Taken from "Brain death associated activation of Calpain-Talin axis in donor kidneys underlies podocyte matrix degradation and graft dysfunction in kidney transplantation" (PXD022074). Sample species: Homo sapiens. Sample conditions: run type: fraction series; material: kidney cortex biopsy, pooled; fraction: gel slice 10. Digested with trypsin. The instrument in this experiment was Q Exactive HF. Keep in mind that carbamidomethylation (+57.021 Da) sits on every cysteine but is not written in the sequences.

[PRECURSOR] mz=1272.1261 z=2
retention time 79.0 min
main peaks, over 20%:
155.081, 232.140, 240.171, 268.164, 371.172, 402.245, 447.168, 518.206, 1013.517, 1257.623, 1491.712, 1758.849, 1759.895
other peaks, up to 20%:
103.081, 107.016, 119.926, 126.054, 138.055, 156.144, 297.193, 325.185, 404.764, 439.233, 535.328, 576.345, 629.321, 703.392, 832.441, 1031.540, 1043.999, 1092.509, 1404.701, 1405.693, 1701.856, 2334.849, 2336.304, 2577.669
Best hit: (pyro)-QFGMAPGIGPISFPEAQEGLMGIGR - 90%
Modified residues: cyclisation to pyroglutamate on the N-terminus | Molecular formula: C114H175N29O33S2 | Calculated monoisotopic mass: 2542.2349 Da | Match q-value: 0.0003 | Protein's organism: Homo sapiens | Measured neutral mass: 2542.238 Da
Identified fragments: internal PG 155.081; y2 232.140; internal PGI 268.164; internal PGIG 325.185; y4 402.245; b4 447.168; b5 518.206; y12++ 629.321; y7 703.392; y8 832.441; y20++ 1013.517; y10 1031.540; y12 1257.623; y13 1404.701; y13 isotope 1405.693; y14 1491.712; y16 1701.856